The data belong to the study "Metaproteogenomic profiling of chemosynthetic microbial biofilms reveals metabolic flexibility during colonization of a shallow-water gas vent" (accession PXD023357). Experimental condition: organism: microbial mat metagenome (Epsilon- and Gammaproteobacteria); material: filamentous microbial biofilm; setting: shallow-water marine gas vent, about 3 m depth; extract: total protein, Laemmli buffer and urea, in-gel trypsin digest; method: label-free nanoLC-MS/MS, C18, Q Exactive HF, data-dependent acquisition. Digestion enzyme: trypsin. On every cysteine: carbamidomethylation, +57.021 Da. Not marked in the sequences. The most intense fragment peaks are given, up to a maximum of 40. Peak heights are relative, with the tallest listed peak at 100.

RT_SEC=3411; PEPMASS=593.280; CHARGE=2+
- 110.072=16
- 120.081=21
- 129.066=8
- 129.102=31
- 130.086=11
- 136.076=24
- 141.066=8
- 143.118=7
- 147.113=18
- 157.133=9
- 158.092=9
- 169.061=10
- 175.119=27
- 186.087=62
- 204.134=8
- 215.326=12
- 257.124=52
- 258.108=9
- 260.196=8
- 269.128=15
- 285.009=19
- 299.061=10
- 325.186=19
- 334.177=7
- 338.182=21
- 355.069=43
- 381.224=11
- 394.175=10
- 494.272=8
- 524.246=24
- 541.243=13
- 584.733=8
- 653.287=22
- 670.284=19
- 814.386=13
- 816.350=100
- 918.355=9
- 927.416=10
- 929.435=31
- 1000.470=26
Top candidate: ANAIYEGEYR, high, 99%
Elemental formula: C52H76N14O18; Calculated mass: 1184.5462 Da; Precursor neutral mass: 1184.545 Da; Order taken from the database: A1-N2, G7-E8
Marked peaks: 816.350 y6 | 186.087 b2 | 257.124 b3 | 929.435 y7 | 175.119 y1 | 1000.470 y8 | 524.246 y4 | 136.076 immonium Y | 653.287 y5 | 338.182 y2 | 169.061 b2-NH3 | 158.092 a2